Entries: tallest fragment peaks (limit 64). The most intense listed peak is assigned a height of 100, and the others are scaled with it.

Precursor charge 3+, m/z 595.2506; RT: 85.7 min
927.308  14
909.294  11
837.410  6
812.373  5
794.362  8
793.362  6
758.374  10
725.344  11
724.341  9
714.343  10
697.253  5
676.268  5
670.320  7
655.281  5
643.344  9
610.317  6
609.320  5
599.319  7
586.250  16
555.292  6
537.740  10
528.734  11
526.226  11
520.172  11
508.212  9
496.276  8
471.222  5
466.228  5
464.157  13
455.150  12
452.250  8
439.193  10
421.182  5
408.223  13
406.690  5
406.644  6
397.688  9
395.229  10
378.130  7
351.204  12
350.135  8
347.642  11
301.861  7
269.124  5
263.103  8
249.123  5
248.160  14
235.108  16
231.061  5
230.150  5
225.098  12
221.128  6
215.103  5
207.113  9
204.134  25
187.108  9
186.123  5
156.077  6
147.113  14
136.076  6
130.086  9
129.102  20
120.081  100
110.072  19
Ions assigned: none made
Candidate peptides: no reliable match
Precursor neutral mass: 1782.730 Da

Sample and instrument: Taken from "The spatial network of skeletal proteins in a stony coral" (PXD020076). Organism of origin: Stylophora pistillata. Recorded for this sample: material: skeleton (cleaned skeletal powder); treatment: BS3 cross-linking; extract: EDTA-soluble skeletal organic matrix. Enzymatic digestion was performed using trypsin. The mass spectrometer was Q Exactive HF.